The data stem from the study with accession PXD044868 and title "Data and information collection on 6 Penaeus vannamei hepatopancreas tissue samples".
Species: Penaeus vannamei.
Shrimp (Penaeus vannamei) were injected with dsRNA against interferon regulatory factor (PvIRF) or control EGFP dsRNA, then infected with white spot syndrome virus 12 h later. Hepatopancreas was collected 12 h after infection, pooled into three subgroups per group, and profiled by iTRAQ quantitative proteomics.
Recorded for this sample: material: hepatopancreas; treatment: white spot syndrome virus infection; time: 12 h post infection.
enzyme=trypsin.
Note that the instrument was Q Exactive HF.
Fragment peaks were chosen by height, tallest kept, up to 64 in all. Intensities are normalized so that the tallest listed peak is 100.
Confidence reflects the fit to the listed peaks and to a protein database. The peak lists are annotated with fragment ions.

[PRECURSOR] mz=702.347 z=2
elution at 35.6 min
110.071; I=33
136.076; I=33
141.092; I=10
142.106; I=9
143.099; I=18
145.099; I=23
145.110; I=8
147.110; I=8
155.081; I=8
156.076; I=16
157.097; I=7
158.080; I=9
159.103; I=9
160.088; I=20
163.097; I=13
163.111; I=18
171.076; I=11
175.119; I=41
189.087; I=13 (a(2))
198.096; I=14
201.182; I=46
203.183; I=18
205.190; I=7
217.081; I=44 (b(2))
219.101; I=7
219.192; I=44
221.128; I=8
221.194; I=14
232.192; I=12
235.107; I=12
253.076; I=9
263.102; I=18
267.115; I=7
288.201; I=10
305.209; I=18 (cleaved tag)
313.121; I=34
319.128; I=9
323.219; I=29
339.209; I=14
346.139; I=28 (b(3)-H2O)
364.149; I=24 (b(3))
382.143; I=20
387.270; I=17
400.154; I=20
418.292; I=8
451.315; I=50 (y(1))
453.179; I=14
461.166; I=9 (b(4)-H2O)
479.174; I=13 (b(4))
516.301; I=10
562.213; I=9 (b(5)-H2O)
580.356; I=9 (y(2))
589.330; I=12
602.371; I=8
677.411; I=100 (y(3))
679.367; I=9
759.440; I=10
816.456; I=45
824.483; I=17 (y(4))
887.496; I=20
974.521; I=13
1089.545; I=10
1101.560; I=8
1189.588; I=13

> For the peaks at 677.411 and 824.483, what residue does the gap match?
For a gap of 147.072, the match is phenylalanine (F), with residue mass 147.068.

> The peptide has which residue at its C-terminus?
Lysine, symbol K.

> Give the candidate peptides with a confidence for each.
#1 TDFDTFPEK(itraq8), 99%

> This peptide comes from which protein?
Alpha-1,4 glucan phosphorylase (GP, A0A4Y5R007), residues 325 to 333; the same sequence is also encoded elsewhere (other genes: 1).